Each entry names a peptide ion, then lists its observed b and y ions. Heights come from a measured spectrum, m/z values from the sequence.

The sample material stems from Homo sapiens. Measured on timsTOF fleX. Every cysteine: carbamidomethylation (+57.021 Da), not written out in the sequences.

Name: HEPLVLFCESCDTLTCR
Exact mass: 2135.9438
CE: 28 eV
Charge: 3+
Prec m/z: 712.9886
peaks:
851.384: 100 b14++; 901.908: 93 b15++; 765.356: 92 y6+;
996.497: 91 b8+; 651.250: 90 y10++; 418.737: 86 b7++;
571.234: 77 y9++; 1012.419: 77 y8+; 650.329: 76 y5+;
724.784: 76 y11++; 744.318: 74 b12++; 781.326: 74 y12++;
925.387: 74 y7+; 935.928: 72 y15++; 549.281: 71 y4+;
576.314: 70 b5+; 563.273: 62 b9++; 606.790: 62 b10++;
436.197: 60 y3+; 689.398: 56 b6+; 794.842: 56 b13++;
498.752: 55 b8++; 477.246: 53 b4+; 836.466: 50 b7+;
1125.540: 47 b9+; 1301.492: 22 y10+; 1141.461: 13 y9+;
335.150: 10 y2+

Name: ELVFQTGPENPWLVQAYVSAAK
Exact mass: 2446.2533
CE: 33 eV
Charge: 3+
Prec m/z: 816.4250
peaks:
723.891: 100 y13++; 489.271: 82 b4+; 419.227: 76 y8++;
936.515: 75 y9+; 1115.537: 71 b10+; 980.002: 68 y18++;
718.377: 65 b6+; 666.869: 64 y12++; 865.449: 58 y16++;
618.343: 53 y11++; 1212.589: 47 b11+; 1053.536: 46 y19++;
475.287: 45 y5+; 837.446: 35 y8+; 709.388: 27 y7+;
1001.494: 27 b9+; 1049.599: 23 y10+; 1332.731: 9 y12+

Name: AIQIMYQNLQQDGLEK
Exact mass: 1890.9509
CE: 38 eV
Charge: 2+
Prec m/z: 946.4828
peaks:
389.239: 100 y3+; 446.261: 89 y4+; 817.405: 88 y7+;
1044.532: 84 y9+; 426.271: 81 b4+; 561.288: 78 y5+;
689.346: 67 y6+; 1075.560: 65 b9+; 720.375: 63 b6+;
276.155: 57 y2+; 1172.591: 49 y10+; 1331.678: 49 b11+;
930.489: 43 y8+; 557.312: 42 b5+; 962.476: 38 b8+;
848.433: 32 b7+; 1203.619: 16 b10+; 1503.726: 15 b13+;
1335.654: 12 y11+; 1466.694: 11 y12+

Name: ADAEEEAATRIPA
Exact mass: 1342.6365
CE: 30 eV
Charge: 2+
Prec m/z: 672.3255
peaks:
699.415: 100 y7+; 628.378: 86 y6+; 1044.459: 77 b10+;
1086.543: 73 y10+; 957.500: 62 y9+; 787.310: 61 b8+;
888.358: 58 b9+; 387.151: 56 b4+; 557.341: 47 y5+;
1157.543: 42 b11+; 516.194: 41 b5+; 1157.580: 38 y11+;
716.273: 33 b7+; 645.236: 30 b6+; 828.457: 14 y8+

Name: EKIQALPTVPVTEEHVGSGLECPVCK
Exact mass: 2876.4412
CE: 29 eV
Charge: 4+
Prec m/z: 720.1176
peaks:
490.792: 100 b9++; 1049.475: 92 y9+; 980.578: 84 b9+;
441.258: 79 b8++; 1098.027: 72 y20++; 949.443: 65 y17++;
881.509: 59 b8+

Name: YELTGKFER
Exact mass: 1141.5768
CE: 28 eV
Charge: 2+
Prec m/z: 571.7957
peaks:
850.478: 100 y7+; 737.394: 78 y6+; 406.197: 66 b3+;
636.346: 59 y5+; 507.245: 54 b4+; 579.325: 46 y4+;
979.521: 44 y8+; 451.230: 41 y3+; 968.472: 9 b8+

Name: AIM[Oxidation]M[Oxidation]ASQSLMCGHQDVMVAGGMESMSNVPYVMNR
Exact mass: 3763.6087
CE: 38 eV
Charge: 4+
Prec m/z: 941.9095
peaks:
332.164: 100 b3+; 420.202: 100 y3+; 779.387: 94 y6+;
519.271: 91 y4+; 605.789: 91 y10++; 479.199: 90 b4+;
852.359: 87 b8+; 637.268: 80 b6+; 1104.472: 77 b21++;
962.398: 76 b17++; 878.455: 73 y7+; 1079.530: 73 y9+;
1047.451: 69 b19++; 1313.536: 56 b12+; 992.498: 54 y8+;
1426.645: 40 y12+; 1297.603: 36 y11+; 847.344: 16 b15++;
1210.571: 14 y10+; 1564.681: 14 y28++; 1011.932: 13 b18++